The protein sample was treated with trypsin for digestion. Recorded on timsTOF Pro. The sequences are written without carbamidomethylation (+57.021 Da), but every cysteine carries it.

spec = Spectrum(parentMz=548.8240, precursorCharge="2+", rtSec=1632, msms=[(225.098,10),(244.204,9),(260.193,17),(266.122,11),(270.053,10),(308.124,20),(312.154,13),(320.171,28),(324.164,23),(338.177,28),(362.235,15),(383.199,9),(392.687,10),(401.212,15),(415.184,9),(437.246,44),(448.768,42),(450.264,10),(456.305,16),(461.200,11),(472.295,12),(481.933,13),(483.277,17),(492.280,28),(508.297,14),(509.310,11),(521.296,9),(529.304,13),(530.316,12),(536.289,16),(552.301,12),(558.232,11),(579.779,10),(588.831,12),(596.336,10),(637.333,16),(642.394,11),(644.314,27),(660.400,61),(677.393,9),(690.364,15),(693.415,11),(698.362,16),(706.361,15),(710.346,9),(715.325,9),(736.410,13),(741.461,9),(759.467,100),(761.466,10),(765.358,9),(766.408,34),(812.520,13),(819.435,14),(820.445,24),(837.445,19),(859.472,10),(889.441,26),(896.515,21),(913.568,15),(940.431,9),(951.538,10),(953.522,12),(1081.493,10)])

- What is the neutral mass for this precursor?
  A neutral mass of 1095.633 Da follows from (m/z − 1.00728) × 2.

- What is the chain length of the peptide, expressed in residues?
  A total of 9 residues.

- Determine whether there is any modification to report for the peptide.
  No, nothing to report.

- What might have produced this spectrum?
  ISHVIWTLK (0.99)

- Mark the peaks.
  y2 (260.193); y5 (660.400); y6 (759.467); y7 (896.515); y7²⁺ (448.768); y8²⁺ (492.280); b3 (338.177); b4 (437.246); b6 (736.410); b7 (837.445); y4-H2O (529.304); y5-H2O (642.394); y6-H2O (741.461); y8-H2O²⁺ (483.277); b3-H2O (320.171); b7-H2O (819.435); int SHV (324.164); int IWT (401.212); int HVIW (536.289)